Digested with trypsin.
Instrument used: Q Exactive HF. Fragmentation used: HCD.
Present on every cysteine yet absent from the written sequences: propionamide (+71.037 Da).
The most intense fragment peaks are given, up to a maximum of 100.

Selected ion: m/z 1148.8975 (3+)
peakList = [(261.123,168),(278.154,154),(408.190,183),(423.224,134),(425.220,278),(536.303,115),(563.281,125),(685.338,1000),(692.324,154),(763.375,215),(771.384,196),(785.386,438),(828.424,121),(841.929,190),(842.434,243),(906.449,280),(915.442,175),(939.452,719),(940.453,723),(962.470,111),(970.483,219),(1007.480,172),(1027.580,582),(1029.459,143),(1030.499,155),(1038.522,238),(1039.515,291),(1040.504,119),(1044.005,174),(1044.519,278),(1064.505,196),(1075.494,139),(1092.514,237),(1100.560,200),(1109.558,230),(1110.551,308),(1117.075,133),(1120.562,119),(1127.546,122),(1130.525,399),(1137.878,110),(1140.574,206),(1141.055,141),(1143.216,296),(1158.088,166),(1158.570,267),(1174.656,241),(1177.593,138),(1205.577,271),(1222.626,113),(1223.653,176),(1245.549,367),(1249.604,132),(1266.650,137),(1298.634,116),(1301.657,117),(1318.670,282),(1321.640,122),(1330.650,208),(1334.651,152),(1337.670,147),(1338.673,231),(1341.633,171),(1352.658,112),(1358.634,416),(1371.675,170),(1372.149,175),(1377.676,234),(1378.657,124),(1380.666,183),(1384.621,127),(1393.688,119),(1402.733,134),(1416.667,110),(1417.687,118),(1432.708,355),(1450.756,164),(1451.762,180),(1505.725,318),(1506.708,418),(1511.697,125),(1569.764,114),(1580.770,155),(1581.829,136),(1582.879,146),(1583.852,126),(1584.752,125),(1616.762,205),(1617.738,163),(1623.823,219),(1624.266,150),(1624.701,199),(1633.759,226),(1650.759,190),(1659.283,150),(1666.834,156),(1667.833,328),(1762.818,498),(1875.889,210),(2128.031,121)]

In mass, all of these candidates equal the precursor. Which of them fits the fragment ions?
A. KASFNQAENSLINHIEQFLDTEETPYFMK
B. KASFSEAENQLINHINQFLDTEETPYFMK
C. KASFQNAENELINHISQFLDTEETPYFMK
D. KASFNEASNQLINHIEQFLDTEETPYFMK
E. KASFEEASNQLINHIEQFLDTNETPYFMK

Choose E, KASFEEASNQLINHIEQFLDTNETPYFMK.

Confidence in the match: good, 90%
Peaks accounted for:
m/z 685.338: y5
m/z 1762.818: y14
m/z 785.386: b14++
m/z 1358.634: y11
m/z 1130.525: y9
m/z 1245.549: y10
m/z 1432.708: b13
m/z 1505.725: y12
m/z 1143.216: precursor-NH3+++
m/z 1318.670: b12
m/z 906.449: b16++
m/z 425.220: y3
m/z 1205.577: b11
m/z 842.434: b15++ isotope
m/z 1092.514: b10
m/z 1633.759: y13
m/z 970.483: b17++
m/z 763.375: b7
m/z 1875.889: y15
m/z 1616.762: y13-NH3
m/z 1100.560: b19++
m/z 1064.505: a10
m/z 841.929: b15++
m/z 1380.666: b24++
m/z 408.190: y3-NH3
m/z 915.442: y7
m/z 1372.149: b24-NH3++
m/z 1044.005: b18++
m/z 1341.633: y22++
m/z 1371.675: b24-H2O++
m/z 261.123: y2-NH3
m/z 1158.088: b20++
m/z 278.154: y2
m/z 692.324: b6
m/z 1029.459: y8
m/z 1177.593: a11
m/z 563.281: b5
m/z 1321.640: b23-NH3++
m/z 1301.657: b12-NH3
m/z 1569.764: b14